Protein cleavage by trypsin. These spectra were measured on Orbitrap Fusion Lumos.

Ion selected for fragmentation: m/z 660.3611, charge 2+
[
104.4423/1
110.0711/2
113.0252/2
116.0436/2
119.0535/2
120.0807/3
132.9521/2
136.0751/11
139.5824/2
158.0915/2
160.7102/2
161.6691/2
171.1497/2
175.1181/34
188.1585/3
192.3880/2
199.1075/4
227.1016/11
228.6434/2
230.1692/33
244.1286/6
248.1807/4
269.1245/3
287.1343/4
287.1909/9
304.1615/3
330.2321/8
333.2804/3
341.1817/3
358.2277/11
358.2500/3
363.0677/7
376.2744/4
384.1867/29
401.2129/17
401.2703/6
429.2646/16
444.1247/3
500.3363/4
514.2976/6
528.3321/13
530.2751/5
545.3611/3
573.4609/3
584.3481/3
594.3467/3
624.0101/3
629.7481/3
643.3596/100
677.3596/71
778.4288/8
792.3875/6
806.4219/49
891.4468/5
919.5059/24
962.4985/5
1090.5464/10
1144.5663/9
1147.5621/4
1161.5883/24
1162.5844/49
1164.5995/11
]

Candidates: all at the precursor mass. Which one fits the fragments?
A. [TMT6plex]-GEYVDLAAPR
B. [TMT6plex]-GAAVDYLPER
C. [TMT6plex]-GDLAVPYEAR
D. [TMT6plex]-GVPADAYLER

B; [TMT6plex]-GAAVDYLPER. In terms of matched b and y ions, the counts are 2 for A, 15 for B, 2 for C and 3 for D.

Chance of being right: 0.99
Fragment ions:
* 643.36 = b5
* 677.36 = y5
* 806.42 = b6
* 175.12 = y1
* 230.17 = cleaved tag
* 384.19 = y3-NH3
* 919.51 = b7
* 401.21 = y3
* 429.26 = b3
* 528.33 = b4
* 136.08 = Imm-Y
* 358.23 = b2
* 227.10 = int. PE
* 287.19 = b1
* 778.43 = a6
* 330.23 = a2
* 401.27 = a3
* 792.39 = y6
* 514.30 = y4
* 891.45 = y7
* 962.50 = y8
* 199.11 = int. PE-CO
* 287.13 = y2-NH3
* 500.34 = a4
* 304.16 = y2
* 158.09 = y1-NH3